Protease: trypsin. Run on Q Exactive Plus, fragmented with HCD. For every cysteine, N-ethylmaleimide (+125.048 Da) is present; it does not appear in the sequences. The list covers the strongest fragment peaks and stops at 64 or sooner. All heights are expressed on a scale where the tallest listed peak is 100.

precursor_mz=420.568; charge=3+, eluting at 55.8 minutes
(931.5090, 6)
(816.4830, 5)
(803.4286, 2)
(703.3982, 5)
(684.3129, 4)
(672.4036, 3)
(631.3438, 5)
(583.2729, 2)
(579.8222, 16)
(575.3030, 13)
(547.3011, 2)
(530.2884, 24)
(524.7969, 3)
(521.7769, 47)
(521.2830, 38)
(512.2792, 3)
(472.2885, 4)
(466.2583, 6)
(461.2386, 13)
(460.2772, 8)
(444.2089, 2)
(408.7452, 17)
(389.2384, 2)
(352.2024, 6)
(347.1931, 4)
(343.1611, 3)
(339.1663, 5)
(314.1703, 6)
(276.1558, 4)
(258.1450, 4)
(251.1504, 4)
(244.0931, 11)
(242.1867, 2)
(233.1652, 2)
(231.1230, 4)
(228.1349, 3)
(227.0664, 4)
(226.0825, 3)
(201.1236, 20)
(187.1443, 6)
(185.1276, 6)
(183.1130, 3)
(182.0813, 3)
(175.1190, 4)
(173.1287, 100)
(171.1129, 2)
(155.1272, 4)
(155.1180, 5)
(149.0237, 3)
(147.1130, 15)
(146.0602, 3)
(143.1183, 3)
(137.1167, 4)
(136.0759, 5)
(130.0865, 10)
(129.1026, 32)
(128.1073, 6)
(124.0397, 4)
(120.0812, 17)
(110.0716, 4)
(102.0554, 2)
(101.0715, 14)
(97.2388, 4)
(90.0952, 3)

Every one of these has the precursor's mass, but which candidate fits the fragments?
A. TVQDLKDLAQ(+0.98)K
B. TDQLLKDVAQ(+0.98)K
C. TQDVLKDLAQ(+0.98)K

A, that is, TVQDLKDLAQ(+0.98)K. b and y ions that find a matching peak: 15 for A, 4 for B and 11 for C.

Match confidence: 99%
Fragment annotation:
| m/z | ion |
|---|---|
| 101.0715 | imm Q |
| 129.1026 | y1-18 |
| 130.0865 | y1-17 |
| 147.1130 | y1 |
| 173.1287 | a2 |
| 183.1130 | b2-18 |
| 185.1276 | int(LA) |
| 201.1236 | b2 |
| 228.1349 | int(VQ) |
| 242.1867 | int(LK) |
| 244.0931 | int(QD) |
| 258.1450 | y2-18 |
| 276.1558 | y2 |
| 314.1703 | int(LAQ(+0.98)) |
| 343.1611 | int(VQD) |
| 347.1931 | y3 |
| 352.2024 | y6^2+ |
| 408.7452 | y7^2+ |
| 444.2089 | b4 |
| 460.2772 | y4 |
| 466.2583 | y8^2+ |
| 521.2830 | y9-18^2+ |
| 521.7769 | y9-17^2+ |
| 530.2884 | y9^2+ |
| 575.3030 | y5 |
| 579.8222 | y10^2+ |
| 703.3982 | y6 |
| 816.4830 | y7 |
| 931.5090 | y8 |